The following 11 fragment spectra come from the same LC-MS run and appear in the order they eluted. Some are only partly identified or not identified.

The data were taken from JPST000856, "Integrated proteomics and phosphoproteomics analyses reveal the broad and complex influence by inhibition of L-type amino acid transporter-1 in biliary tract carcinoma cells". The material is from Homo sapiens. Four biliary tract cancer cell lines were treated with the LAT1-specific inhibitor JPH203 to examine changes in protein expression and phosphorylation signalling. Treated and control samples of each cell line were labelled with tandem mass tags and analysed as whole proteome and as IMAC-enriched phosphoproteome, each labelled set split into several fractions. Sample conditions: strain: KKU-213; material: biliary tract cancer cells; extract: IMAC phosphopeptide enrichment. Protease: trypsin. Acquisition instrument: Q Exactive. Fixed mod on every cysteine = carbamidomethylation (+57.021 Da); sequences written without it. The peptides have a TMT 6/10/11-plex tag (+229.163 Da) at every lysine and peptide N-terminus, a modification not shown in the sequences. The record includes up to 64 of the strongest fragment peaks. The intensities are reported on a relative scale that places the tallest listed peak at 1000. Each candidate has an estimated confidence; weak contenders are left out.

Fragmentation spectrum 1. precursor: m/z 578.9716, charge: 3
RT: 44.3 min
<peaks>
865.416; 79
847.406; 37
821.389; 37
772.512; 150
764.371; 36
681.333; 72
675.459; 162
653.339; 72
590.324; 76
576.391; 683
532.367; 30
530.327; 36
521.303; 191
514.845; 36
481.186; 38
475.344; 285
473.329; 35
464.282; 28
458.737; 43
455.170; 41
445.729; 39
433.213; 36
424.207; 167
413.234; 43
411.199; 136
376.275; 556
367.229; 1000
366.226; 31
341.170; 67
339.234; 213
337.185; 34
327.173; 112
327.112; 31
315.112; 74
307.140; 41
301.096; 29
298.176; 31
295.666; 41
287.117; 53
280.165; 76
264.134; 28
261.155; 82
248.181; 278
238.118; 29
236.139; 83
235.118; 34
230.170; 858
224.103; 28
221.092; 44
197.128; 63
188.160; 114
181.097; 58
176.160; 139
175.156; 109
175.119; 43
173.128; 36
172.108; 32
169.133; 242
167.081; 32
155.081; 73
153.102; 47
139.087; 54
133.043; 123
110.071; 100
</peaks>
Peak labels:
imm(H): 110.071
imm(C(cam)): 133.043
internal-PG: 155.081
internal-PV-CO: 169.133
internal-PV: 197.128
tag ion: 230.170
b3^2+: 261.155
internal-PVT-H2O: 280.165
internal-PVT: 298.176
internal-PGC: 315.112
a1: 339.234
b4^2+: 341.170
b1: 367.229
y1: 376.275
b6-H3PO4^2+: 433.213
b2: 464.282
y2: 475.344
b3: 521.303
y3: 576.391
a4: 653.339
y4: 675.459
b4: 681.333
b5-H2O: 764.371
y5: 772.512
b6-H3PO4: 865.416
Proposed peptide: HPGCTT[Phospho]PVTVK
Probability correct: 0.70
Competing matches: HPGCT[Phospho]TPVTVK - 0.25
Neutral mass: 1733.893 Da

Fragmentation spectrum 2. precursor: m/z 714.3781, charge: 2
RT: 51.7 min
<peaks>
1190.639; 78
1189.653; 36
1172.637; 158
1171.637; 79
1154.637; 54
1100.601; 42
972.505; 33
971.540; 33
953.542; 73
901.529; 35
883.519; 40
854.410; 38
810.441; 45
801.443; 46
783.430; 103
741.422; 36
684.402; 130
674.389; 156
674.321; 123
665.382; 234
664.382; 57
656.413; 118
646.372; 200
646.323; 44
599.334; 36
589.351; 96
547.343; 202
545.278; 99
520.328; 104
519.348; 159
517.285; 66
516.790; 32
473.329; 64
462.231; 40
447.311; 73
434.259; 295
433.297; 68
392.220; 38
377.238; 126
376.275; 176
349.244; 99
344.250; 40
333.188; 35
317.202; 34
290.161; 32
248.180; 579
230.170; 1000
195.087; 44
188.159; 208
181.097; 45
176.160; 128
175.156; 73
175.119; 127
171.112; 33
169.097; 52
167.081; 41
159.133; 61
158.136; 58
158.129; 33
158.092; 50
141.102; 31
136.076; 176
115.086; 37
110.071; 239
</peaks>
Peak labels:
imm(H): 110.071
tag ion: 230.170
a1: 349.244
y1: 376.275
b1: 377.238
y6-H3PO4^2+: 392.220
y2: 433.297
b2: 434.259
a3: 519.348
y3: 520.328
b3: 547.343
y4-H3PO4: 589.351
y5-H3PO4: 646.372
p-H3PO4^2+: 665.382
b4: 684.402
b5: 741.422
y6-H3PO4: 783.430
b6-H3PO4: 810.441
y8-H3PO4: 953.542
Proposed peptide: FGLHGS[Phospho]SGK
Probability correct: 0.98
Molecular formula: C55[13C]8H101N14[15N]2O19P | Neutral mass: 1426.742 Da

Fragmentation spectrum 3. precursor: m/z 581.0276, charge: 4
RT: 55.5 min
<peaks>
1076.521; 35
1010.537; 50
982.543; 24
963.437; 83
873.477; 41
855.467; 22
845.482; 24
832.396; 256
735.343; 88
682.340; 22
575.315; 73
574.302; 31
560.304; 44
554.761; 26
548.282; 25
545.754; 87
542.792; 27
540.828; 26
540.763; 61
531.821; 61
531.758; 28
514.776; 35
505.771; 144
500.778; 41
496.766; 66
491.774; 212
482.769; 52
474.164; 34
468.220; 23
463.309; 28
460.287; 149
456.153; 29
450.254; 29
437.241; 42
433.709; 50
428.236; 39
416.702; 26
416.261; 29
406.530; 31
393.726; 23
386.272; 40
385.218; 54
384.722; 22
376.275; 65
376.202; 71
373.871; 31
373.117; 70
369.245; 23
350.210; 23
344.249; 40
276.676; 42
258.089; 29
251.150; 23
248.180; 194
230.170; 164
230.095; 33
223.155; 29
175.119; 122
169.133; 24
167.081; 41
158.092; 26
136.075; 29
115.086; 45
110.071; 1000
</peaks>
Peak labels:
imm(H): 110.071
y1-NH3: 158.092
y1: 175.119
internal-HL-CO: 223.155
internal-PC-CO: 230.095
tag ion: 230.170
internal-HL: 251.150
internal-PC: 258.089
b3-H3PO4^2+: 276.676
b4-H3PO4^2+: 350.210
internal-PCD: 373.117
b1: 386.272
b5-H3PO4^2+: 393.726
y7^2+: 416.702
b5-H2O^2+: 433.709
b6-H3PO4^2+: 437.241
y4: 460.287
internal-PCDT: 474.164
b7-H3PO4^2+: 505.771
b7-H2O^2+: 545.754
b7^2+: 554.761
b8-H3PO4^2+: 574.302
y5: 575.315
y6: 735.343
y7: 832.396
b6-H3PO4: 873.477
y8: 963.437
b7-H3PO4: 1010.537
y9: 1076.521
Proposed peptide: RPS[Phospho]FSSHHLMPCDTLAR
Probability correct: 0.98
Molecular formula: C93[13C]4H155N29[15N]O30PS2 | Neutral mass: 2320.081 Da

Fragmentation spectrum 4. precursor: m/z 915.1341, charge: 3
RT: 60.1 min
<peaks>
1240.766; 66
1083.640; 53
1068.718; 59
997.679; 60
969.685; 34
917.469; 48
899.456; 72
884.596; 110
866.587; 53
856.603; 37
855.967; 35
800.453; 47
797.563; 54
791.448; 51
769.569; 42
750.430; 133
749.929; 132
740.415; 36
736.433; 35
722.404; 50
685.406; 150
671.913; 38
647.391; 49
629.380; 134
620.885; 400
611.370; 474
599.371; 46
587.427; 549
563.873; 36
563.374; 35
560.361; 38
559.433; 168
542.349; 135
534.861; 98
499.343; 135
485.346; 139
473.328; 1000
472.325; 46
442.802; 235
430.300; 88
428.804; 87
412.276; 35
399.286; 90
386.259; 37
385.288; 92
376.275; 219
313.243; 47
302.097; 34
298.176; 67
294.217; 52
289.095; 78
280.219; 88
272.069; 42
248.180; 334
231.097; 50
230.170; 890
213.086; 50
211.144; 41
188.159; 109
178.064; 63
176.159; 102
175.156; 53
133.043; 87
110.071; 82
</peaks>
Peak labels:
imm(C(cam)): 133.043
internal-PL: 211.144
internal-ET-H2O: 213.086
tag ion: 230.170
internal-ET: 231.097
internal-CQ: 289.095
b1^2+: 294.217
internal-PLS: 298.176
internal-GDE: 302.097
y1: 376.275
b3^2+: 399.286
b4^2+: 442.802
y2: 473.328
b5^2+: 499.343
b6^2+: 534.861
y3-H3PO4: 542.349
a1: 559.433
b7^2+: 563.374
b7^2+ 13C: 563.873
b1: 587.427
b8^2+: 620.885
y4-H3PO4: 629.380
b9^2+: 685.406
b10^2+: 749.929
b10^2+ 13C: 750.430
a3: 769.569
b11-H2O^2+: 791.448
b3: 797.563
b11^2+: 800.453
b12-H2O^2+: 855.967
a4: 856.603
b4-H2O: 866.587
b4: 884.596
y6-H3PO4: 917.469
a5: 969.685
b5: 997.679
b6: 1068.718
b8: 1240.766
Proposed peptide: KPLSLAGDEETECQSS[Phospho]PK
Probability correct: 0.55
Competing matches: KPLSLAGDEETECQS[Phospho]SPK - 0.20; KPLSLAGDEET[Phospho]ECQSSPK - 0.20
Neutral mass: 2742.380 Da

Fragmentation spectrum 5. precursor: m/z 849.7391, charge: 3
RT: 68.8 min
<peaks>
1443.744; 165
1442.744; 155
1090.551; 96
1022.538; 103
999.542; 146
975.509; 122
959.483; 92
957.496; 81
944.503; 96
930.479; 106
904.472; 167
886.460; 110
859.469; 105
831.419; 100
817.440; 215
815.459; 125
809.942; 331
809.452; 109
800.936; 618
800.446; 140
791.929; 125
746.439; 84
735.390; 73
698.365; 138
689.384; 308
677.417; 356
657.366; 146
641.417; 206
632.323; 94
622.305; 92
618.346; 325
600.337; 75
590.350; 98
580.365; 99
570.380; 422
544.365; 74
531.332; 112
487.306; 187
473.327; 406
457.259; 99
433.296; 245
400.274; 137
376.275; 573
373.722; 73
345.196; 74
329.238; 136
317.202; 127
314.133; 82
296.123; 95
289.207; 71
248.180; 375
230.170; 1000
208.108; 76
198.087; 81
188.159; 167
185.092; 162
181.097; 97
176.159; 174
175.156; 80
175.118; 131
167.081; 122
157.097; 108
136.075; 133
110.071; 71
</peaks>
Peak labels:
tag ion: 230.170
internal-PSE-H2O: 296.123
internal-PSE: 314.133
b1: 329.238
y5-H3PO4^2+: 373.722
y1: 376.275
b2: 400.274
y2: 433.296
b3: 487.306
y3: 580.365
a4: 590.350
b4-H2O: 600.337
b4: 618.346
y4: 677.417
b5: 689.384
y5-H3PO4: 746.439
b6: 817.440
b7-H2O: 886.460
b7: 904.472
b8-H2O: 957.496
b8: 975.509
y8-H3PO4: 1090.551
Proposed peptide: VASMAQSAPSEAPSCS[Phospho]PFGK
Probability correct: 0.95
Molecular formula: C100[13C]8H174N25[15N]2O37PS2 | Neutral mass: 2546.195 Da

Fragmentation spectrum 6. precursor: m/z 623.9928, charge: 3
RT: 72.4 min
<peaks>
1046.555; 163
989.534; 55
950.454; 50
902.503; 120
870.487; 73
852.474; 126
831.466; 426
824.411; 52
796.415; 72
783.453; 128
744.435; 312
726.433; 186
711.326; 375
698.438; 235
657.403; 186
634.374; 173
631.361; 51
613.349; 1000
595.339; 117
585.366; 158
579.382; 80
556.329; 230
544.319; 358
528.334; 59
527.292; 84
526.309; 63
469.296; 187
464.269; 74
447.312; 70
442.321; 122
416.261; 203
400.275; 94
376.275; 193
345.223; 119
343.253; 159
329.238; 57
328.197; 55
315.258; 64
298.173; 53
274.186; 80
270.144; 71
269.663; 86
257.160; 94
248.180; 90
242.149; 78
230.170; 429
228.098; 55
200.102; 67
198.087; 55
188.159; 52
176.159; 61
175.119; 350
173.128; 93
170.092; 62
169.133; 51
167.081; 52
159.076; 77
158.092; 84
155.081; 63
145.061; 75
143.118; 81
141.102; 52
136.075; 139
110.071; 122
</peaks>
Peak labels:
internal-SG: 145.061
y1-NH3: 158.092
internal-SA: 159.076
y1: 175.119
internal-QA: 200.102
tag ion: 230.170
internal-IQ: 242.149
y2-NH3: 257.160
y2: 274.186
a1: 315.258
y3-NH3: 328.197
b1: 343.253
y3: 345.223
b2: 400.275
y4: 416.261
b3-H3PO4: 469.296
y5-NH3: 527.292
y5: 544.319
b4-H3PO4: 556.329
b5-H3PO4: 613.349
y6: 657.403
b5: 711.326
b6-H3PO4: 726.433
y7: 744.435
b7-H3PO4: 783.453
a6: 796.415
b6: 824.411
y8: 831.466
b8-H3PO4: 870.487
y9: 902.503
b8-H2O: 950.454
y10: 989.534
y11: 1046.555
Proposed peptide: LGS[Phospho]SGLGSASSIQAAVR
Probability correct: 0.85
Competing matches: LGSS[Phospho]GLGSASSIQAAVR - 0.15
Molecular formula: C72[13C]4H134N22[15N]O29P | Neutral mass: 1868.957 Da

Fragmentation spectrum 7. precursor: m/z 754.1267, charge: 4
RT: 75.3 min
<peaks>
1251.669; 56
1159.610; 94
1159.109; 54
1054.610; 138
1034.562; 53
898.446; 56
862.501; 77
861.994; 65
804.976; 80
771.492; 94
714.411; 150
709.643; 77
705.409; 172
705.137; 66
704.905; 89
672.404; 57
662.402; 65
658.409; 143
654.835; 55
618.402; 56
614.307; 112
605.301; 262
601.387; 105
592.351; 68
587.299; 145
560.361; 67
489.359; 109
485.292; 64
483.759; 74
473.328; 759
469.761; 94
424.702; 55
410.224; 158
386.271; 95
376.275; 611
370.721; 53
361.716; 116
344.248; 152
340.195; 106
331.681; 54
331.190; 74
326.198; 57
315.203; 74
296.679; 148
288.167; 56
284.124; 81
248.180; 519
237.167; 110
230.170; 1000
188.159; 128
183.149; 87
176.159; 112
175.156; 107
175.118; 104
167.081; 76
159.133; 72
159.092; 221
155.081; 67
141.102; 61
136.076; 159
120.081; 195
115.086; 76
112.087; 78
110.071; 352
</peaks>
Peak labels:
imm(H): 110.071
imm(R-NH3): 112.087
imm(F): 120.081
imm(W): 159.092
tag ion: 230.170
y2^2+: 237.167
internal-PGE: 284.124
b3-H3PO4^2+: 296.679
b4-H3PO4^2+: 340.195
y1: 376.275
b1: 386.271
b5^2+: 424.702
y2: 473.328
b3-H3PO4: 592.351
y4: 601.387
y5: 658.409
y11^2+: 662.402
y6: 771.492
y13^2+: 804.976
y14^2+: 861.994
y14^2+ 13C: 862.501
y17-H3PO4^2+: 1034.562
y9: 1054.610
Proposed peptide: RHS[Phospho]SAS[Phospho]FENVWLRPGELGGAPK
Probability correct: 0.95
Molecular formula: C122[13C]8H205N35[15N]2O41P2 | Neutral mass: 3012.478 Da

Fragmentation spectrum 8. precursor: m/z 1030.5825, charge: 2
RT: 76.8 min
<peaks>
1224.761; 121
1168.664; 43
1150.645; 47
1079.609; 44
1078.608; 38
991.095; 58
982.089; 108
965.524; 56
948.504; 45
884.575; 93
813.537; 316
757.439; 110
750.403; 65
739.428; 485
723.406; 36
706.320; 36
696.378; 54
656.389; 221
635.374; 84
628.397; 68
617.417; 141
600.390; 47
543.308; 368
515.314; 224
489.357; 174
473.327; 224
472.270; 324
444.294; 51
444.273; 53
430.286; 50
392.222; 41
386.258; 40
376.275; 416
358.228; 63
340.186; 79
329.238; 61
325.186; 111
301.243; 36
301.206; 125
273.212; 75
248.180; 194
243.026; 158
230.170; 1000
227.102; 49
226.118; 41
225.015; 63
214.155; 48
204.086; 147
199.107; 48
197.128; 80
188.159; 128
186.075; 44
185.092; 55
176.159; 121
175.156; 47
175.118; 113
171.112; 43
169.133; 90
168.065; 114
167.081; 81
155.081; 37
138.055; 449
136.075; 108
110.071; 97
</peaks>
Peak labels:
tag ion: 230.170
a1: 273.212
b1: 301.206
internal-PVQ: 325.186
internal-PEL: 340.186
b2: 358.228
y1: 376.275
a3: 444.273
b3: 472.270
y2: 489.357
a4: 515.314
b4: 543.308
y3-NH3: 600.390
y3: 617.417
a5: 628.397
b5: 656.389
b6-H3PO4: 739.428
y5: 813.537
y6: 884.575
b8-H3PO4: 965.524
b9-H3PO4: 1078.608
b9-H3PO4 13C: 1079.609
Proposed peptide: AGNALT[Phospho]PELAPVQIK
Probability correct: 0.99
Molecular formula: C84[13C]8H157N20[15N]2O28P | Neutral mass: 2059.150 Da

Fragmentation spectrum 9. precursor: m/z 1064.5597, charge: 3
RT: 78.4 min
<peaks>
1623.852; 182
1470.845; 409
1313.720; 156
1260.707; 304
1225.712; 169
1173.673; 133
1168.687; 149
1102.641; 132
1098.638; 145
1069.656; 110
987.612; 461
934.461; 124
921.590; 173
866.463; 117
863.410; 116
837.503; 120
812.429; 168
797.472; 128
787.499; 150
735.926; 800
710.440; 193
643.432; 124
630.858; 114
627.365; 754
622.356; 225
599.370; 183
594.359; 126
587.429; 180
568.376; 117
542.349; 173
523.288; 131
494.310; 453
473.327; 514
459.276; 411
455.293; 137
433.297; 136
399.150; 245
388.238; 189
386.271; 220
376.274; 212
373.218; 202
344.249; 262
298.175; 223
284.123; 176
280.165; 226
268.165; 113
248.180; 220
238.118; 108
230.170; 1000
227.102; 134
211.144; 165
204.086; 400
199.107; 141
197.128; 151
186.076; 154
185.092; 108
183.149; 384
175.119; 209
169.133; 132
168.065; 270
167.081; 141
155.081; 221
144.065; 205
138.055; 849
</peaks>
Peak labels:
y1: 175.119
tag ion: 230.170
internal-PLS-H2O: 280.165
internal-PGE: 284.123
internal-PLS: 298.175
y3: 373.218
b1: 386.271
internal-PGED: 399.150
b2-H3PO4: 455.293
y7^2+: 494.310
b3-H3PO4: 568.376
y10^2+: 630.858
y12^2+: 735.926
y5: 787.499
b14-H3PO4^2+: 812.429
y7: 987.612
y8: 1102.641
b9-H3PO4: 1168.687
y9: 1173.673
b10-H3PO4: 1225.712
y10: 1260.707
y12: 1470.845
b14-H3PO4: 1623.852
Proposed peptide: RS[Phospho]LELSSLAGPGEDPLSADSLGKPTR
Probability correct: 0.75
Competing matches: RSLELS[Phospho]SLAGPGEDPLSADSLGKPTR - 0.15; RSLELSS[Phospho]LAGPGEDPLSADSLGKPTR - 0.10
Neutral mass: 3190.657 Da

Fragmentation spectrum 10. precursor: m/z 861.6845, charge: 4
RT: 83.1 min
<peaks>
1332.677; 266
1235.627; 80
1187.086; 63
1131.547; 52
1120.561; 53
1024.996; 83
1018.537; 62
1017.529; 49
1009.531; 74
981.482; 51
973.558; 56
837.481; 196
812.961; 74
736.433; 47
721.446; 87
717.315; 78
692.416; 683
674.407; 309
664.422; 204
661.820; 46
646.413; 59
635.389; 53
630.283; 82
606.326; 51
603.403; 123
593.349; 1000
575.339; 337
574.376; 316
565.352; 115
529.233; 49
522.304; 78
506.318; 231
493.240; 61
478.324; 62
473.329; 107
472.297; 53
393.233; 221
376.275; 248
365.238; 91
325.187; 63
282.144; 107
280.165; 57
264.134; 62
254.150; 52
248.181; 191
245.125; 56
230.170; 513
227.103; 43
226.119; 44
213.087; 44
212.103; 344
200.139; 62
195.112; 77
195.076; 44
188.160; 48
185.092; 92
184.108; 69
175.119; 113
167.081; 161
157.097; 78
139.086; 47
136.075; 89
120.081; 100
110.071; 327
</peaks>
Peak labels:
imm(F): 120.081
imm(Y): 136.075
internal-PS-CO: 157.097
internal-PS-H2O: 167.081
y1: 175.119
internal-PN-CO: 184.108
internal-PS: 185.092
internal-PP: 195.112
internal-PN: 212.103
internal-PE: 227.103
tag ion: 230.170
y2-NH3: 245.125
internal-PPS-H2O: 264.134
internal-PPS: 282.144
internal-PNI: 325.187
a1: 365.238
b1: 393.233
a2: 478.324
internal-PPSPN: 493.240
b2: 506.318
y4: 522.304
a3: 565.352
b3-H2O: 575.339
b3: 593.349
internal-PPSPNI: 606.326
y5: 635.389
a4: 664.422
b4-H2O: 674.407
b4: 692.416
y6: 736.433
y7: 837.481
b7: 973.558
y18-H3PO4^2+: 981.482
y9: 1009.531
y19-H3PO4^2+: 1024.996
y10-H2O: 1120.561
y22-H3PO4^2+: 1187.086
y11: 1235.627
y12: 1332.677
Proposed peptide: YLSVPPSPNISTSESRS[Phospho]PPEGDTTLFLSR
Probability correct: 0.55
Competing matches: YLSVPPSPNISTSES[Phospho]RSPPEGDTTLFLSR - 0.10; YLSVPPSPNISTS[Phospho]ESRSPPEGDTTLFLSR - 0.10; YLSVPPSPNIST[Phospho]SESRSPPEGDTTLFLSR - 0.10
Neutral mass: 3442.709 Da

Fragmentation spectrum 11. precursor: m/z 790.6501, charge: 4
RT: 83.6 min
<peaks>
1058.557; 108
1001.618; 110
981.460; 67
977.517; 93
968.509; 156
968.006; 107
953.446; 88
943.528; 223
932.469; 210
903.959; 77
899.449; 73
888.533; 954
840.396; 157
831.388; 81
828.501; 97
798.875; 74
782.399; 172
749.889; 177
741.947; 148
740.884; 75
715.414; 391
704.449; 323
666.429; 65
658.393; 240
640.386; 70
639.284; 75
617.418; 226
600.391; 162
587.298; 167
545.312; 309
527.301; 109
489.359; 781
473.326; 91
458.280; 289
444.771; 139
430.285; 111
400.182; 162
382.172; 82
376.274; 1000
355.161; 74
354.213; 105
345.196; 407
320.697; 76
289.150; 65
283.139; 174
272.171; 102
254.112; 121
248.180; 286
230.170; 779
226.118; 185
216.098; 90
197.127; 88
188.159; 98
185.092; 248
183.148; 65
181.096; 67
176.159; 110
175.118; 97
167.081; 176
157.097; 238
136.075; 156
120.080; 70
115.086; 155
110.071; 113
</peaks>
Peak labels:
internal-GV: 157.097
internal-PS-H2O: 167.081
internal-PS: 185.092
internal-TN: 216.098
internal-PQ: 226.118
tag ion: 230.170
internal-PQG: 283.139
b1: 345.196
y1: 376.274
internal-PSSQ: 400.182
a2: 430.285
y6^2+: 444.771
b2: 458.280
y2: 489.359
b3-H2O: 527.301
b3: 545.312
y3-NH3: 600.391
y3: 617.418
b4-H2O: 640.386
b4: 658.393
y4: 704.449
b5: 715.414
b12-H3PO4^2+: 749.889
b12^2+: 798.875
b6: 828.501
b13-H3PO4^2+: 840.396
y6: 888.533
b7: 943.528
y15^2+: 968.006
y15^2+ 13C: 968.509
b16-H3PO4^2+: 981.460
y7: 1001.618
b8: 1058.557
Proposed peptide: DLSLGLDDS[Phospho]RTNT[Phospho]PQGVLPSSQLK
Probability correct: 0.65
Competing matches: DLSLGLDDSRT[Phospho]NT[Phospho]PQGVLPSSQLK - 0.35
Neutral mass: 3158.571 Da